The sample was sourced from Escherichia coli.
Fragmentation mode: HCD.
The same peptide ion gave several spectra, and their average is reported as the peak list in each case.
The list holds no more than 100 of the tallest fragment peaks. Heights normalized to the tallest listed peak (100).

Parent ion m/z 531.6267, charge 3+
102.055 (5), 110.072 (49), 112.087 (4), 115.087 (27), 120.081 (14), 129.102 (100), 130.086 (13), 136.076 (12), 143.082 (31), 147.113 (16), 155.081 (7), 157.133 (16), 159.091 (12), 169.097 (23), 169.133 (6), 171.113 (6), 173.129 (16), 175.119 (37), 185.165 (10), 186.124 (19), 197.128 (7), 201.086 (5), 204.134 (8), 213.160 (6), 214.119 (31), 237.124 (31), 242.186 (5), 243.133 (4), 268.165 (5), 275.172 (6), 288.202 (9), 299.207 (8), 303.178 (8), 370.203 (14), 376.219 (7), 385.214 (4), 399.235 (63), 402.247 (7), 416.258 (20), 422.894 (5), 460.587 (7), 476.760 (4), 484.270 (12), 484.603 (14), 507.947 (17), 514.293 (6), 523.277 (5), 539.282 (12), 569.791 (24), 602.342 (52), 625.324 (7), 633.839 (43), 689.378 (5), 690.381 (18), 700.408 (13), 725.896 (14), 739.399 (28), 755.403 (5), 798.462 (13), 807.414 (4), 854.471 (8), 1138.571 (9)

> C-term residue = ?
Arginine (R).

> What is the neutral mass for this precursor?
1591.858 Da, obtained as 3 × (m/z − 1.00728).

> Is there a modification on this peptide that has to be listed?
No modifications to list.

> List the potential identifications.
* AAALKADNVHWIQR [near certain, 99%]

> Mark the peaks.
399.235 y(3)-NH3; 602.342 y(4); 110.072 H immonium; 633.839 y(10)²⁺; 175.119 y(1); 214.119 b(3); 143.082 b(2); 739.399 y(5); 115.087 a(2); 569.791 y(9)²⁺; 416.258 y(3); 186.124 a(3); 690.381 y(11)²⁺; 507.947 y(13)³⁺; 484.603 y(12)³⁺+i; 725.896 y(12)²⁺; 370.203 y(5)²⁺; 159.091 W immonium; 484.270 y(12)³⁺; 1138.571 y(9); 854.471 b(9); 303.178 y(2); 460.587 y(11)³⁺; 625.324 y(10)-NH3²⁺; 755.403 b(8); 242.186 int(LK); 112.087 R-NH3 immonium; 476.760 y(7)²⁺